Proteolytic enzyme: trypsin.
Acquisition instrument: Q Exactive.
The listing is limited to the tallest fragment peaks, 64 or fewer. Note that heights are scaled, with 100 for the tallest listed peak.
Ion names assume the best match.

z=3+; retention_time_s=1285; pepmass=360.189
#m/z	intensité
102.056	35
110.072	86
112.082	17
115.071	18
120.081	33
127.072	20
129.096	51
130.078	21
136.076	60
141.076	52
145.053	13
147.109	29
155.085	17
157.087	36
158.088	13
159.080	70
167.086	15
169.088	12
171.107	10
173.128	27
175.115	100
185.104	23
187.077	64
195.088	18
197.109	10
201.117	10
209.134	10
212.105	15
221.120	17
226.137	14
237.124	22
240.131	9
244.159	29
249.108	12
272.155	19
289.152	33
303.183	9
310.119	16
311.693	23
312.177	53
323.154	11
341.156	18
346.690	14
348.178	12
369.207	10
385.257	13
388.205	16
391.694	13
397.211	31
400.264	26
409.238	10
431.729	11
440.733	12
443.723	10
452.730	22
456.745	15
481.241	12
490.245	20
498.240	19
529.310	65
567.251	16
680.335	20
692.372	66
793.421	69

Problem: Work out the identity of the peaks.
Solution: imm(E) (102.06), imm(Y) (136.08), y5^2 (346.69), y6-18^2 (388.21), y6^2 (397.21), y3 (400.26), y7-18^2 (452.73), y8-18^2 (481.24), y8^2 (490.25), y4 (529.31), y5 (692.37), y6 (793.42)

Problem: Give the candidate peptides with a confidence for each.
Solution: VGETYERPK (high, 98%)

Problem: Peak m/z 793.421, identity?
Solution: You are looking at y6 at m/z 793.421, which corresponds to the last 6 residues (TYERPK), charge 1+.

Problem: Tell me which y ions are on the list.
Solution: y3, y4, y5, y6 and y8.